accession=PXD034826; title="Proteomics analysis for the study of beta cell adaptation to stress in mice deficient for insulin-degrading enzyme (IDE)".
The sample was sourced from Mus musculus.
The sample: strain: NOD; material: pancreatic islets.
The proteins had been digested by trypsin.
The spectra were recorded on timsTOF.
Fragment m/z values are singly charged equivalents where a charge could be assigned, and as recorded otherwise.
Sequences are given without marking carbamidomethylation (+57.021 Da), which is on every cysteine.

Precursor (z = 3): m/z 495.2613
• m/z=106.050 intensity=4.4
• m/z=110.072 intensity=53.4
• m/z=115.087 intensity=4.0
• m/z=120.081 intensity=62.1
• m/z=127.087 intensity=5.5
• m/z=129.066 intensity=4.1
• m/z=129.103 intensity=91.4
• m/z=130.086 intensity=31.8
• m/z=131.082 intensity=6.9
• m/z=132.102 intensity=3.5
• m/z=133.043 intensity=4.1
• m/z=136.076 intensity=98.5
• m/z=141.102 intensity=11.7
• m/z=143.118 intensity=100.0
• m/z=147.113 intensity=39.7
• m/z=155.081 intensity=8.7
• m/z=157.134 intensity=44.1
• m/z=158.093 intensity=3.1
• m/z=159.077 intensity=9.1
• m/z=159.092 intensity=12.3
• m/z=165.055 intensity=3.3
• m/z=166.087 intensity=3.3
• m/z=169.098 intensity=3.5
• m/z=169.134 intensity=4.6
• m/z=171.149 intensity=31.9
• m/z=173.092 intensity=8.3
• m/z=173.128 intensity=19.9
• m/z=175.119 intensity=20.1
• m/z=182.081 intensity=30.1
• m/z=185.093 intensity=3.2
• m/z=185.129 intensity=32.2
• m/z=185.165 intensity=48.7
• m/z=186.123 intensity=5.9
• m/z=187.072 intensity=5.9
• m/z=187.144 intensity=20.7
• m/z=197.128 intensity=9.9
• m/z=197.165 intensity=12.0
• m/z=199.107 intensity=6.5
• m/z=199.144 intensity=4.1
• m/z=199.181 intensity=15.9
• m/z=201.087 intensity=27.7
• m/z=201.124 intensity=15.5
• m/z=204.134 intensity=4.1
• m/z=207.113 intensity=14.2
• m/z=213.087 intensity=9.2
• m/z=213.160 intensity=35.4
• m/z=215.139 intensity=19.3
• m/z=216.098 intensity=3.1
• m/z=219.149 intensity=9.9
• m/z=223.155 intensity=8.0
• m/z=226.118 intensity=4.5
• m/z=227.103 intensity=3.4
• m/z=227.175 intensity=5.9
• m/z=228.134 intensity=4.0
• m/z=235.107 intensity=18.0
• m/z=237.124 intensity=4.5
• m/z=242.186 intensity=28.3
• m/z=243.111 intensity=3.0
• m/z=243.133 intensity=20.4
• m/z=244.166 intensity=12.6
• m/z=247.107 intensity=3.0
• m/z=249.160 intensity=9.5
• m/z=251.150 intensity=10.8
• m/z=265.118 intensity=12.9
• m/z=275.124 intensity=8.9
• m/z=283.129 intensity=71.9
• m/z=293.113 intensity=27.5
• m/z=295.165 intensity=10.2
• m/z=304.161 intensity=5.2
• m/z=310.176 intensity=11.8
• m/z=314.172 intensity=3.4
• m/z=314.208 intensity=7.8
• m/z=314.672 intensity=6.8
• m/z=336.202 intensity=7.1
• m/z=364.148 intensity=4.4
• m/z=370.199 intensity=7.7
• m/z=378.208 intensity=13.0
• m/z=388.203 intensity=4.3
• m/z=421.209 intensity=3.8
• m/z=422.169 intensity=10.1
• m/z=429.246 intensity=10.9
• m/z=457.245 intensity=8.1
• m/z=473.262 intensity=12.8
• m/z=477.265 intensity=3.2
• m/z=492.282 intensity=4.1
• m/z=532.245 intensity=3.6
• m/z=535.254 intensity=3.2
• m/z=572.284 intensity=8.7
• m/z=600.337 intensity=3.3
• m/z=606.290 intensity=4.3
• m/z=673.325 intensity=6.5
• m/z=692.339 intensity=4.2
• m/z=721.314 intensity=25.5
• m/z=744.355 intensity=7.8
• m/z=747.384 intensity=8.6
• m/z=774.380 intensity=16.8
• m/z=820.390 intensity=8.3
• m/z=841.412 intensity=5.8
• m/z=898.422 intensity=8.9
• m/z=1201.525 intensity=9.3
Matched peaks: [(147.113, "y1 +K"), (310.176, "y2 +Y"), (457.245, "y3 +F"), (673.325, "y5 +TD"), (744.355, "y6 +A"), (841.412, "y7 +P"), (421.209, "y7 2+"), (898.422, "y8 +G"), (199.144, "b2 +VV"), (336.202, "b3 +H"), (473.262, "b4 +H"), (129.103, "y1-H2O"), (130.086, "y1-NH3"), (171.149, "a2"), (226.118, "internal-GPA"), (364.148, "internal-TDF"), (110.072, "imm. H"), (120.081, "imm. F"), (136.076, "imm. Y")]
Candidate peptides:
1) VVHHLGPATDFYK - very high
Mods: none | Formula: C70H102N18O18 | Intensity explained: 32% | Organism: Mus musculus | Observed mass: 1482.762 Da | Stretches of unproven order: T9-D10